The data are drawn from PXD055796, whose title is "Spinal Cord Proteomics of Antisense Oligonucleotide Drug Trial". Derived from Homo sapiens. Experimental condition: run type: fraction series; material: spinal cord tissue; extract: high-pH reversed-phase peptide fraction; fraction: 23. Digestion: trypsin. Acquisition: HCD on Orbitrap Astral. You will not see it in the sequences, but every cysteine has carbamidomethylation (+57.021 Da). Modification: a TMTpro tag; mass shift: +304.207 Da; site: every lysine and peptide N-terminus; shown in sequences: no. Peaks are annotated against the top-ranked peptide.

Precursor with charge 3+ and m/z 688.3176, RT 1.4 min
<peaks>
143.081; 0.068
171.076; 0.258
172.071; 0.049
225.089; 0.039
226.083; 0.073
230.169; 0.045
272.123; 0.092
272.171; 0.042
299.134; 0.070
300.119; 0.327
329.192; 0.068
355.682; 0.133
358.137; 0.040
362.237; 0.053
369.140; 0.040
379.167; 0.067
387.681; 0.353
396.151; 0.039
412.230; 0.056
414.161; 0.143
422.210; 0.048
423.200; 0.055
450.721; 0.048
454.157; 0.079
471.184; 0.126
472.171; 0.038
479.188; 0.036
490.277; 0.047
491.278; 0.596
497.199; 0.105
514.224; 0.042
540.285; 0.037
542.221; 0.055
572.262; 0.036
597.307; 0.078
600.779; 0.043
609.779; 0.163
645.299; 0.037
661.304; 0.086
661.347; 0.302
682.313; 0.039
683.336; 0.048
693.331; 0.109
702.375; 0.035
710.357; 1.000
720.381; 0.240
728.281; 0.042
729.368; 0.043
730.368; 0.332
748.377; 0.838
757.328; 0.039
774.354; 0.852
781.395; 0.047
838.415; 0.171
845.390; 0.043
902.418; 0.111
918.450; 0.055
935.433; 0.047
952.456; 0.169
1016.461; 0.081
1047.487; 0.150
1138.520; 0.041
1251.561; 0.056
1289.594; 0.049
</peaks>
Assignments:
272.171  y2
329.192  y3
661.304  y6
774.354  y7
387.681  y7^2+
845.390  y8
423.200  y8^2+
902.418  y9
1016.461  y10
362.237  b1
491.278  b2
661.347  b4
748.377  b5
918.450  b7
1047.487  b8
1289.594  b11
412.230  y4-CH4SO
540.285  y5-CH4SO
597.307  y6-CH4SO
710.357  y7-CH4SO
757.328  y7-NH3
355.682  y7-CH4SO^2+
379.167  y7-NH3^2+
781.395  y8-CH4SO
838.415  y9-CH4SO
952.456  y10-CH4SO
1138.520  y12-CH4SO
1251.561  y13-CH4SO
730.368  b5-H2O
720.381  a5
682.313  parent-H2O^3+
143.081  int P(ox)G-CO
171.076  int P(ox)G
172.071  int NG
299.134  int P(ox)GQ
300.119  int EP(ox)G
358.137  int GENG
414.161  int P(ox)GEN
471.184  int P(ox)GENG
542.221  int P(ox)GENGA
Peptide: GEP(ox)GSP(ox)GENGAP(ox)GQM(ox)GPR
ID confidence: 75%
Precursor neutral mass: 2061.931 Da